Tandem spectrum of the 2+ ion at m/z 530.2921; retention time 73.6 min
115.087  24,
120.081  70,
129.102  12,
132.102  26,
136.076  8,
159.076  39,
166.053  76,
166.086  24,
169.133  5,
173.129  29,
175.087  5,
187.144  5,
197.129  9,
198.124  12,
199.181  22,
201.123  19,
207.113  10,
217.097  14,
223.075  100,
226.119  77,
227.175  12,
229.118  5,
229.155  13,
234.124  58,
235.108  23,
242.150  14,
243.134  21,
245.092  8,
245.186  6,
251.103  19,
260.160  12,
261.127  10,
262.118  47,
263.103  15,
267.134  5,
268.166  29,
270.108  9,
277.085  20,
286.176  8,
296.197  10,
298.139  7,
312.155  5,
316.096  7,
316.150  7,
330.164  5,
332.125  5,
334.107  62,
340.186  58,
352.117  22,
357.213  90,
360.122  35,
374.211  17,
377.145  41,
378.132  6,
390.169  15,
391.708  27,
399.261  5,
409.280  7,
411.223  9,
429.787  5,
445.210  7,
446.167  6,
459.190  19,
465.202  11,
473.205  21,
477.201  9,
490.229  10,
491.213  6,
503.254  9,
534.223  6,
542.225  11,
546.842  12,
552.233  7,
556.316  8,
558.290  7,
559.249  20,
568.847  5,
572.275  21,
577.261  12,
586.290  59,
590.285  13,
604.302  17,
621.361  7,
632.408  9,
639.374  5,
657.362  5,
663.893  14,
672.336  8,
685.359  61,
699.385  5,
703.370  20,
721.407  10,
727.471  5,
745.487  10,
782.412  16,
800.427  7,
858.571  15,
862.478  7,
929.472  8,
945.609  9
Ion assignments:
- 132.10: y1 +L
- 260.16: y2 +Q
- 357.21: y3 +P
- 227.18: b2 +II
- 374.21: b3 +M[Oxidation]
- 503.25: b4 +E
- 604.30: b5 +T
- 703.37: b6 +V
- 800.43: b7 +P
- 242.15: y2-H2O
- 243.13: y2-NH3
- 340.19: y3-NH3
- 929.47: y8-NH3
- 586.29: b5-H2O
- 639.37: b6-CH4SO
- 685.36: b6-H2O
- 782.41: b7-H2O
- 199.18: a2
- 312.16: int(ETV-H2O)
- 330.16: int(ETV)
- 360.12: int(M[Oxidation]ET-H2O)
- 378.13: int(M[Oxidation]ET)
- 390.17: int(IM[Oxidation]E)
- 477.20: int(M[Oxidation]ETV)
ID: IIM[Oxidation]ETVPQL (0.99)
Modifications: oxidation on M3 | Monoisotopic mass: 1058.5682 Da | Error: +1.4 ppm | Intensity explained: 29% | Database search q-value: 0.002 | Protein match: Dedicator of cytokinesis protein 7 (DOCK7, Q96N67) | Protein's organism: Homo sapiens | Observed mass: 1058.570 Da | Residues whose order the peaks leave open: none

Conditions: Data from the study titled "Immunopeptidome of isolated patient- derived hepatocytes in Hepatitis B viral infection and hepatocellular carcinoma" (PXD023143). Sample species: Homo sapiens. Sample conditions: extract: HLA-I bound peptides (immunoprecipitation). These are peptides measured without any protease digest. MS2 spectra: HCD, acquired on Orbitrap Fusion Lumos.